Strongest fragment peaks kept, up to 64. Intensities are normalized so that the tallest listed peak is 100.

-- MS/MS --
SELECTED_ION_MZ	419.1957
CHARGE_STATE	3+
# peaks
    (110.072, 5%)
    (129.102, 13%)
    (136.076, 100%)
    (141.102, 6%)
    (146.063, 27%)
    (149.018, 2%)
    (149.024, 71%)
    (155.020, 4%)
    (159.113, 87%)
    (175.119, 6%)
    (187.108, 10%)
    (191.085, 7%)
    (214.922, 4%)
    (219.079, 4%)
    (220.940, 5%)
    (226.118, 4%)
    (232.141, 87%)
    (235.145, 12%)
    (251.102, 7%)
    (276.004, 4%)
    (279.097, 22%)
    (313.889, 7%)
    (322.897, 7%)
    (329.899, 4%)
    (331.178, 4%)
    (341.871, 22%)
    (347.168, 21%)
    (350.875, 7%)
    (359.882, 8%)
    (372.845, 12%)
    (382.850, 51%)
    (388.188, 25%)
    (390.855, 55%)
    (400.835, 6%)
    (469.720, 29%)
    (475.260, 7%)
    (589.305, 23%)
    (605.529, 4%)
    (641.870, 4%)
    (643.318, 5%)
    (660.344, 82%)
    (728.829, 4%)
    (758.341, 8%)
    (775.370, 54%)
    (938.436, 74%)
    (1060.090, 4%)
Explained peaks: 136.08 (Y immonium), 159.11 (int. SV-CO), 232.14 (y2), 660.34 (y6), 938.44 (y8), 775.37 (y7), 469.72 (y8(2+)), 388.19 (y7(2+)), 589.31 (y5), 279.10 (int. YD), 347.17 (y3), 187.11 (int. SV), 758.34 (y7-NH3), 251.10 (int. YD-CO), 475.26 (y4), 191.09 (a2), 175.12 (y1), 643.32 (y6-NH3), 219.08 (b2)
Peptide candidates:
#1 MSVYDANKDGR 99%
Formula: C51H82N16O19S
Calculated mass: 1254.5663 Da
Matched intensity: 65%
Bonds covered: 9 of 10
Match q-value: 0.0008
Organism: Exaiptasia diaphana
Observed mass: 1254.565 Da

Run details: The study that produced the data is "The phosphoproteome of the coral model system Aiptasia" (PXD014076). Material from Exaiptasia diaphana was analysed. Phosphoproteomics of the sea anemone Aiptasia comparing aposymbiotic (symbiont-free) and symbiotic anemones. The sample: material: whole anemones; extract: TiO2 phosphopeptide enrichment after high pH fractionation. Peptides were produced with trypsin as the protease. Fragments with a clear isotope pattern were recalculated as singly charged ions.